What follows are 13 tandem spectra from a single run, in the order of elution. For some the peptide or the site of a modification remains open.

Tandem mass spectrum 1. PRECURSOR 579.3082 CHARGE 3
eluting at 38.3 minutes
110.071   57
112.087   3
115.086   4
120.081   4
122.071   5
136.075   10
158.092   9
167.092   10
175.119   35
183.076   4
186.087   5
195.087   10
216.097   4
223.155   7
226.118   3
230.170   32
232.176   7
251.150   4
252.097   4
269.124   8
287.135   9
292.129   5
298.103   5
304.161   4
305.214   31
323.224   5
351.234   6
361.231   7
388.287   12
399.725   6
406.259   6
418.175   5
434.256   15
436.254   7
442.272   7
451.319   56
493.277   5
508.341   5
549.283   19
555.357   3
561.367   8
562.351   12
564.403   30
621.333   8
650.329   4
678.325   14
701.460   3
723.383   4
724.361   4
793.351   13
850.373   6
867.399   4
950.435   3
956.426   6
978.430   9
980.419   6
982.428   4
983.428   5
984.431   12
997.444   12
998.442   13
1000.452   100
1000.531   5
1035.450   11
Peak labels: 451.319 = y1 +K(tmtpro); 564.403 = y2 +L; 701.460 = y3 +H; 351.234 = y3^2+; 434.256 = b1 +(tmtpro)-E; 549.283 = b2 +D; 678.325 = b3 +E; 793.351 = b4 +N(deam); 850.373 = b5 +G; 978.430 = b6 +Q; 1035.450 = b7 +G; 406.259 = a1; 650.329 = a3; 950.435 = a6; 110.071 = H immonium; 305.214 = tag ion
Top hit: (tmtpro)-EDEN(deam)GQGHLK(tmtpro) (99%)
PTMs: a TMTpro tag on the N-terminus, deamidation on N4 and a TMTpro tag on K10 | Calculated mass: 1734.9034 Da | Species: Mus musculus

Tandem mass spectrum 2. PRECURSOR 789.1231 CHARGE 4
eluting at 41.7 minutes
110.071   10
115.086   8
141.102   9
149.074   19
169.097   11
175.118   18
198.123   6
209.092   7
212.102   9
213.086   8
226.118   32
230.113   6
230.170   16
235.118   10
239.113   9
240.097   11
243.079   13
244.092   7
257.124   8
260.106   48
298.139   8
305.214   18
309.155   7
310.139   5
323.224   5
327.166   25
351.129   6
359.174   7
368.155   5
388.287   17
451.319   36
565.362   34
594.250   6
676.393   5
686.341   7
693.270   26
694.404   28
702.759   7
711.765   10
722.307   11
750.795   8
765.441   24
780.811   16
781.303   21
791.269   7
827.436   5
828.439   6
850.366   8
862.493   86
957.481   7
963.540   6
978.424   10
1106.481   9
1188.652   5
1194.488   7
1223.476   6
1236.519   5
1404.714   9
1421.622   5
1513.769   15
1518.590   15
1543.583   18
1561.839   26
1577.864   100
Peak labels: 451.319 = y1 +K(tmtpro); 565.362 = y2 +N; 694.404 = y3 +E; 765.441 = y4 +A; 862.493 = y5 +P; 963.540 = y6 +T; 1188.652 = y8 +PQ; 260.106 = b2 +MQ; 359.174 = b3 +V; 676.393 = y3-18; 243.079 = b2-17; 298.139 = internal-PAE; 309.155 = internal-PQT-18; 327.166 = internal-PQT; 368.155 = internal-HTE; 594.250 = internal-PHTEE; 722.307 = internal-PHTEEQ; 110.071 = H immonium; 305.214 = tag ion
Top hit: MQVDQEEPHTEEQQQQPQTPAENK(tmtpro) (90%)
PTMs: a TMTpro tag on K24 | Calculated mass: 3152.4641 Da | Species: Mus musculus

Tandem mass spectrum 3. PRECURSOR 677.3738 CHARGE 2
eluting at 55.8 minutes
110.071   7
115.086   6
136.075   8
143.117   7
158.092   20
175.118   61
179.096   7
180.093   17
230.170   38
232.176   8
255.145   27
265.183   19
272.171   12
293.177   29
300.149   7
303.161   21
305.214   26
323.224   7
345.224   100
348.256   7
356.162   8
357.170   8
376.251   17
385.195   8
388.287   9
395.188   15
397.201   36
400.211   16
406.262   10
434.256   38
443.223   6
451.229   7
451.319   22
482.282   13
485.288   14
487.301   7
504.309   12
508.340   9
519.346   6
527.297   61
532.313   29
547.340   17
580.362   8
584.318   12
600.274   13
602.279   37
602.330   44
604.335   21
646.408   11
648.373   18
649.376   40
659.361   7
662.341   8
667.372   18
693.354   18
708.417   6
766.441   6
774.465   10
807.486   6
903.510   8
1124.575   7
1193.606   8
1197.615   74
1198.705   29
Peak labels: 175.118 = y1 +R; 345.224 = y3 +GL; 376.251 = b1 +(tmtpro)-A; 504.309 = b2 +Q; 667.372 = b3 +Y; 766.441 = b4 +V; 158.092 = y1-17; 443.223 = y4-17; 348.256 = a1; 136.075 = Y immonium; 305.214 = tag ion
Top hit: (tmtpro)-AQYVAGN(deam)GLR (98%)
PTMs: a TMTpro tag on the N-terminus and deamidation on N7 | Calculated mass: 1352.7373 Da | Species: Mus musculus

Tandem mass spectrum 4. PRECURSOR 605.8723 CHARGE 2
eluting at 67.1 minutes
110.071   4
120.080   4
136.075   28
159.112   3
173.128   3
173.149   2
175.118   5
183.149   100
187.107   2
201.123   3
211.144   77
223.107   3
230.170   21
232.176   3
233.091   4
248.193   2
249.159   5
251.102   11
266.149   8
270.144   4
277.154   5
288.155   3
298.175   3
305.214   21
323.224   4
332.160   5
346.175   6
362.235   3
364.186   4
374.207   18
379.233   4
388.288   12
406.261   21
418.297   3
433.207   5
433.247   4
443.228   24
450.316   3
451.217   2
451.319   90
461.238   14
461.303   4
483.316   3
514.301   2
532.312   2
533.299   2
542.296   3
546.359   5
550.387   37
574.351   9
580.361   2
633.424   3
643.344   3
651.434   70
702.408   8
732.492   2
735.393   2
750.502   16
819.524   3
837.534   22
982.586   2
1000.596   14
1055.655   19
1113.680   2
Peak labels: 451.319 = y1 +K(tmtpro); 550.387 = y2 +V; 651.434 = y3 +T; 750.502 = y4 +V; 837.534 = y5 +S; 1000.596 = y6 +Y; 1113.680 = y7 +L; 211.144 = b2 +PL; 374.207 = b3 +Y; 461.238 = b4 +S; 633.424 = y3-18; 732.492 = y4-18; 819.524 = y5-18; 982.586 = y6-18; 443.228 = b4-18; 542.296 = b5-18; 643.344 = b6-18; 183.149 = a2; 433.247 = a4; 159.112 = internal-SV-28; 173.128 = internal-VT-28; 187.107 = internal-SV; 201.123 = internal-VT; 223.107 = internal-YS-28; 233.091 = internal-YS-18; 249.159 = internal-LY-28; 251.102 = internal-YS; 270.144 = internal-SVT-18; 277.154 = internal-LY; 288.155 = internal-SVT; 346.175 = internal-LYS-18; 364.186 = internal-LYS; 451.217 = internal-YSVT; 136.075 = Y immonium; 305.214 = tag ion
Top hit: PLYSVTVK(tmtpro) (99%)
PTMs: a TMTpro tag on K8 | Calculated mass: 1209.7294 Da | Species: Mus musculus

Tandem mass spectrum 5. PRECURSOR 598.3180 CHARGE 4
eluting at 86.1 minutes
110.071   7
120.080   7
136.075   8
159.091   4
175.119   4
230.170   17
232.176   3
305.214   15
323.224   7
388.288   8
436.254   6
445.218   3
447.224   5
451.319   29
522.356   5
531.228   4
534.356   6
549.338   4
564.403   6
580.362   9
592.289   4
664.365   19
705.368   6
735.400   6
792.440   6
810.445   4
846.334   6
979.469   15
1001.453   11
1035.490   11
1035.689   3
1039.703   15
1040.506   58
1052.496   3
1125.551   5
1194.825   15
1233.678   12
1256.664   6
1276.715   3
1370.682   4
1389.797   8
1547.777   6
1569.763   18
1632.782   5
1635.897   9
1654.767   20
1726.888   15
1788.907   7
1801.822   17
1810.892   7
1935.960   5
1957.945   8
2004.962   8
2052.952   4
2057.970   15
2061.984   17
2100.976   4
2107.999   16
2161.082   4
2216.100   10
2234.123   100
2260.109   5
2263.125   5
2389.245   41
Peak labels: 451.319 = y1 +K(tmtpro); 580.362 = y2 +E; 792.440 = y4 +PD; 1276.715 = y9; 1389.797 = y10 +I; 1726.888 = y13 +AED(na); 436.254 = b1 +(tmtpro)-M; 549.338 = b2 +L; 664.365 = b3 +D; 735.400 = b4 +A; 1001.453 = b6 +ED(na); 1810.892 = b14; 305.214 = tag ion
Top hit: (tmtpro)-MLDAEDIVGTARPDEK(tmtpro) + a sodium ion in place of a proton (+21.982 Da) (site open) (90%)
Species: Mus musculus

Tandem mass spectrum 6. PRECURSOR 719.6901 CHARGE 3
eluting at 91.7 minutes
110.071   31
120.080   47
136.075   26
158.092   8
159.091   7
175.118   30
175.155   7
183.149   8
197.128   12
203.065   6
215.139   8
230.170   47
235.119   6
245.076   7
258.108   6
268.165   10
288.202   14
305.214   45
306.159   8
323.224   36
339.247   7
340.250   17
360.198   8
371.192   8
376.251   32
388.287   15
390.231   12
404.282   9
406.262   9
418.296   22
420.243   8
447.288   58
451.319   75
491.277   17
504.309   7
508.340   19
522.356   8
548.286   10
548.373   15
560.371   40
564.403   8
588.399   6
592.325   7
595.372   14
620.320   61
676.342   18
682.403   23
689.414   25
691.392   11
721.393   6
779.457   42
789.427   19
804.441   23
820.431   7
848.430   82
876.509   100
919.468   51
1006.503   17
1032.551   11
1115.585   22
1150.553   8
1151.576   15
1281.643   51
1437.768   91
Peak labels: 175.118 = y1 +R; 306.159 = y2 +M; 548.286 = y4 +EI; 676.342 = y5 +Q; 789.427 = y6 +L; 376.251 = b1 +(tmtpro)-A; 447.288 = b2 +A; 560.371 = b3 +L; 689.414 = b4 +E; 804.441 = b5 +D; 1006.503 = b7 +SN(deam); 1150.553 = b9 +GS; 158.092 = y1-17; 305.214 = tag ion
Top hit: (tmtpro)-AALEDSN(deam)GSSELQEIMR isolated at M+2 (90%)
PTMs: a TMTpro tag on the N-terminus and deamidation on N7 | Calculated mass: 2154.0435 Da | Species: Mus musculus

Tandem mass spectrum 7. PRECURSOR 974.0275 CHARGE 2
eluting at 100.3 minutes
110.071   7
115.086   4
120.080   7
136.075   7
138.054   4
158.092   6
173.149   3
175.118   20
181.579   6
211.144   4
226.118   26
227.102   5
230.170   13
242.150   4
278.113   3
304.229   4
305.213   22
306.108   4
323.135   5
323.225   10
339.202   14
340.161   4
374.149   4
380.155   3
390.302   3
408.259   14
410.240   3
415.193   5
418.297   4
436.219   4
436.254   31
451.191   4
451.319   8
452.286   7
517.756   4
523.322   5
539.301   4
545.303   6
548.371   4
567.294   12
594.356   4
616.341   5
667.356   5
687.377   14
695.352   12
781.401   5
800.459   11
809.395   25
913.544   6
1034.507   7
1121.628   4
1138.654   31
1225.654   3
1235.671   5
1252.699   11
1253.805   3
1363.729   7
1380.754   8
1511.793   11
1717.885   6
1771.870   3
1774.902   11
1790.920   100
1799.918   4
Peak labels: 175.118 = y1 +R; 545.303 = y4 +LQE; 616.341 = y5 +A; 687.377 = y6 +A; 800.459 = y7 +L; 913.544 = y8 +I; 1138.654 = y10 +PQ; 1252.699 = y11 +N; 1380.754 = y12 +Q; 1511.793 = y13 +M; 436.254 = b1 +(tmtpro)-M; 567.294 = b2 +M; 695.352 = b3 +Q; 809.395 = b4 +N; 1034.507 = b6 +PQ; 158.092 = y1-17; 415.193 = y3-17; 1121.628 = y10-17; 1235.671 = y11-17; 1363.729 = y12-17; 408.259 = a1; 539.301 = a2; 667.356 = a3; 781.401 = a4; 226.118 = internal-PQ; 242.150 = internal-QI; 339.202 = internal-PQI; 340.161 = internal-QNP; 374.149 = internal-MQN; 452.286 = internal-PQIL; 523.322 = internal-PQILA; 594.356 = internal-PQILAA; 305.213 = tag ion
Top hit: (tmtpro)-MMQNPQILAALQER (99%)
PTMs: a TMTpro tag on the N-terminus | Calculated mass: 1946.0402 Da | Species: Mus musculus

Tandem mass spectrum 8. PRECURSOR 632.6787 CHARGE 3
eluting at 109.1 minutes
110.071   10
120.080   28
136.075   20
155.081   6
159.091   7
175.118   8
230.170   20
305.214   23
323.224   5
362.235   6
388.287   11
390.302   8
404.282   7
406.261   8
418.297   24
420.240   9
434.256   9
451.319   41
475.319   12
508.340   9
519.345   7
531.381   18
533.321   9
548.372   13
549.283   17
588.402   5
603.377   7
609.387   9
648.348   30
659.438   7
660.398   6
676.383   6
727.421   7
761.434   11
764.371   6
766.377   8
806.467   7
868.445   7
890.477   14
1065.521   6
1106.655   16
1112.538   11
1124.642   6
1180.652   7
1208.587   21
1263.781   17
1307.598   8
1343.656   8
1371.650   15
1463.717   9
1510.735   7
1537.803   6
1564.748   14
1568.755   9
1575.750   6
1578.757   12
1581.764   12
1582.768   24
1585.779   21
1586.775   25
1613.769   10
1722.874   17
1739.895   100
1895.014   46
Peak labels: 451.319 = y1 +K(tmtpro); 434.256 = b1 +(tmtpro)-E; 676.383 = b3 +LE; 1112.538 = b7; 406.261 = a1; 519.345 = a2; 120.080 = F immonium; 305.214 = tag ion
Top hit: (tmtpro)-ELEALDDVFSK(tmtpro) plus a sodium ion in place of a proton (+21.982 Da), site not determined (40%) / (tmtpro)-DELVEYVREQRR (20%)

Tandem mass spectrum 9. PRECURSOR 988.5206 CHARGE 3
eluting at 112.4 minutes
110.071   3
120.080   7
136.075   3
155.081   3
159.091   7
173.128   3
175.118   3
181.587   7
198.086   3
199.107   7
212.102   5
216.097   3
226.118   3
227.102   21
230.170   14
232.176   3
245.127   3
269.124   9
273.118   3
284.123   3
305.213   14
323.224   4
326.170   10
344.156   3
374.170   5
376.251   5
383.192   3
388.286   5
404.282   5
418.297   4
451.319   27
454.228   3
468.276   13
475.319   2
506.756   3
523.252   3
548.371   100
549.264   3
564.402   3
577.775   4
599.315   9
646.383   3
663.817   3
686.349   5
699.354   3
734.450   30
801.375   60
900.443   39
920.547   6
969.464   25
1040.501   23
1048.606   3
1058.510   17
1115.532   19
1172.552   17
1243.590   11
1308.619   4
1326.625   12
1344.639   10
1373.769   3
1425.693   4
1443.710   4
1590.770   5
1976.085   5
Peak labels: 451.319 = y1 +K(tmtpro); 548.371 = y2 +P; 734.450 = y3 +W; 920.547 = y5 +SV; 1048.606 = y7 +GA; 1373.769 = y10 +PEV; 468.276 = b1 +(tmtpro)-Y; 599.315 = b2 +M; 686.349 = b3 +S; 801.375 = b4 +D; 900.443 = b5 +V; 1058.510 = b7 +SA; 1115.532 = b8 +G; 1172.552 = b9 +G; 1243.590 = b10 +A; 1344.639 = b11 +T; 1443.710 = b12 +V; 1590.770 = b13 +F; 969.464 = b6-18; 1040.501 = b7-18; 1326.625 = b11-18; 1425.693 = b12-18; 198.086 = internal-SAG-18; 199.107 = internal-PE-28; 216.097 = internal-SAG; 227.102 = internal-PE; 245.127 = internal-FP; 273.118 = internal-SAGG; 326.170 = internal-PEV; 374.170 = internal-FPE; 383.192 = internal-PEVG; 454.228 = internal-PEVGA; 120.080 = F immonium; 136.075 = Y immonium; 159.091 = W immonium; 305.213 = tag ion
Top hit: (tmtpro)-YMSDVSAGGATVFPEVGASVWPK(tmtpro) (99%)
PTMs: a TMTpro tag on the N-terminus and a TMTpro tag on K23 | Calculated mass: 2962.5396 Da | Species: Mus musculus

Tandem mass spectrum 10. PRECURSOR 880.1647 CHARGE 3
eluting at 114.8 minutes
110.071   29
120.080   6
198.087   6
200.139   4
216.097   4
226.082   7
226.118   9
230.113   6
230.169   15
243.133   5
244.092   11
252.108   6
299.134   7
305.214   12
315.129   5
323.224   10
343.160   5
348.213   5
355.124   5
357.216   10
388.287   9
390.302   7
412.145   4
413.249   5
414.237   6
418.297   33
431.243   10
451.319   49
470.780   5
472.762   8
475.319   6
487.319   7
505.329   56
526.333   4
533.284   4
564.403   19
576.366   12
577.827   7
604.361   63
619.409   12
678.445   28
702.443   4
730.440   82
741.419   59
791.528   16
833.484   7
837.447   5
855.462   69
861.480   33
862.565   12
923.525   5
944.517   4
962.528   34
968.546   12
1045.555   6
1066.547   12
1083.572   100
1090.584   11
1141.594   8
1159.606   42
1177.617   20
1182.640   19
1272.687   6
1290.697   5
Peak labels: 451.319 = y1 +K(tmtpro); 564.403 = y2 +L; 678.445 = y3 +N; 791.528 = y4 +L; 862.565 = y5 +A; 418.297 = b1 +(tmtpro)-L; 505.329 = b2 +S; 730.440 = b4 +PQ; 861.480 = b5 +M; 962.528 = b6 +T; 1090.584 = b7 +Q; 1177.617 = b8 +S; 1290.697 = b9 +L; 487.319 = b2-18; 944.517 = b6-18; 1159.606 = b8-18; 1272.687 = b9-18; 390.302 = a1; 702.443 = a4; 833.484 = a5; 198.087 = internal-QS-18; 216.097 = internal-QS; 226.082 = internal-EN-18; 226.118 = internal-PQ; 230.113 = internal-TQ; 243.133 = internal-LE; 244.092 = internal-EN; 315.129 = internal-NEA; 305.214 = tag ion
Top hit: (tmtpro)-LSPQMTQSLLENEALNLK(tmtpro) isolated at M+1 (99%)
PTMs: a TMTpro tag on the N-terminus and a TMTpro tag on K18 | Calculated mass: 2636.4704 Da | Species: Mus musculus

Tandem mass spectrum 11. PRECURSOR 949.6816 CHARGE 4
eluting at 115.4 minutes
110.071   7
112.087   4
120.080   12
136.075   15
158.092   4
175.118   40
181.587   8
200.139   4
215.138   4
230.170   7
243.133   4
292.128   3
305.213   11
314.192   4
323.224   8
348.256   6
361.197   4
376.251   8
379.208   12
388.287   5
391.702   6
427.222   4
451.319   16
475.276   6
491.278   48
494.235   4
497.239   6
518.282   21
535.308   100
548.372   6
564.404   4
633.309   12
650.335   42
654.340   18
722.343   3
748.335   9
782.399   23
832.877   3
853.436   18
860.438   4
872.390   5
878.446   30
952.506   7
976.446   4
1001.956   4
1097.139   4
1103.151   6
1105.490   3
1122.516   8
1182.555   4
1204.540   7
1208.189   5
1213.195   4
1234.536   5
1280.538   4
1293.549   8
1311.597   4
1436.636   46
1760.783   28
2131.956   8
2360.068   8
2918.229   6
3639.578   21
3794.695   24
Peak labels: 175.118 = y1 +R; 535.308 = y4 +GFR; 650.335 = y5 +D; 878.446 = y7 +ID; 497.239 = y8^2+ +D; 1122.516 = y9 +E; 1436.636 = y12 +ANE; 832.877 = y14^2+ +ID; 376.251 = b1 +(tmtpro)-A; 491.278 = b2 +D; 654.340 = b3 +Y; 782.399 = b4 +Q; 853.436 = b5 +A; 952.506 = b6 +V; 1204.540 = b8 +DD(na); 1760.783 = b13; 2131.956 = b16 +IEE; 2360.068 = b18 +ID; 158.092 = y1-17; 314.192 = y2-17; 518.282 = y4-17; 633.309 = y5-17; 748.335 = y6-17; 860.438 = y7-18; 976.446 = y8-17; 1105.490 = y9-17; 1234.536 = y10-17; 348.256 = a1; 215.138 = internal-EI-28; 243.133 = internal-EI; 292.128 = internal-YQ; 361.197 = internal-GFR; 112.087 = R-17 immonium; 120.080 = F immonium; 136.075 = Y immonium; 305.213 = tag ion
Top hit: (tmtpro)-ADYQAVDDEIEANIEEIDANEEDIDDGFRR with a sodium ion in place of a proton (+21.982 Da) (unlocalised) (90%)

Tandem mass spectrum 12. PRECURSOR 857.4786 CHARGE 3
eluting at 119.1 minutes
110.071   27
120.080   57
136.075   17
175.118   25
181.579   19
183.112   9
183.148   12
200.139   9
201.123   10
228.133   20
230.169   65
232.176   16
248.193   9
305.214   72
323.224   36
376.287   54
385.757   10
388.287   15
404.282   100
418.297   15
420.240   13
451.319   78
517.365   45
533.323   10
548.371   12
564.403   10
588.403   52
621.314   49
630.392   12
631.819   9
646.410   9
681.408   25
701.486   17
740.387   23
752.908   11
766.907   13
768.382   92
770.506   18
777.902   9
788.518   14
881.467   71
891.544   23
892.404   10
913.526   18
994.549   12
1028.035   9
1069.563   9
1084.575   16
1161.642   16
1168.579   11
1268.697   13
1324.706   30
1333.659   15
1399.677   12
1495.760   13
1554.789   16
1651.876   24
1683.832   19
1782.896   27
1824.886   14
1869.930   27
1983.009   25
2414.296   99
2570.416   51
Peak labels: no assignments
Top hit: unidentified

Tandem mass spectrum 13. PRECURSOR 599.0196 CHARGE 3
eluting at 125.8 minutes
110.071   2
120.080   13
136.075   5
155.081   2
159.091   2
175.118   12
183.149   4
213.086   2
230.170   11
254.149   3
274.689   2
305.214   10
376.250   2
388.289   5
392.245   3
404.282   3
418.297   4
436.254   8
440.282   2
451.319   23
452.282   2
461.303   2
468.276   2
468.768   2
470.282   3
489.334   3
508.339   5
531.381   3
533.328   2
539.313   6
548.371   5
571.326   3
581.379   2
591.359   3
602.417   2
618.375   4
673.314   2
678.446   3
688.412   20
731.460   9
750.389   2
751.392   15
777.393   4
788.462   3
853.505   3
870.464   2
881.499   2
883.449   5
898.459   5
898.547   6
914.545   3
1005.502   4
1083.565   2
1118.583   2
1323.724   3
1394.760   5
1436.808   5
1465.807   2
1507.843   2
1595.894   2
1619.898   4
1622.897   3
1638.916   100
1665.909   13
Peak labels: 175.118 = y1 +R; 914.545 = y8; 376.250 = b1 +(tmtpro)-A; 489.334 = b2 +L; 602.417 = b3 +L; 881.499 = b5 +QE(na); 1323.724 = b9; 1394.760 = b10 +A; 1507.843 = b11 +L; 853.505 = a5; 305.214 = tag ion
Top hit: (tmtpro)-ALLQEMPLTALLR, carrying a sodium ion in place of a proton (+21.982 Da) at an undetermined site (40%)

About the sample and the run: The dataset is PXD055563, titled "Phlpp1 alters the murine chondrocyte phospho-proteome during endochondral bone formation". The sample was prepared from Mus musculus. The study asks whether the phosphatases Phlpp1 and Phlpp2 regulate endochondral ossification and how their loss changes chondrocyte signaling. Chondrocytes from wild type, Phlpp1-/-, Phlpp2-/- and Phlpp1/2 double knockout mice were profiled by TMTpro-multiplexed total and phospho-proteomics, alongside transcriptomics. Sample details: material: chondrocytes; extract: total protein (unenriched); fraction: 11. Proteolytic enzyme: trypsin. Spectra from Orbitrap Fusion Lumos.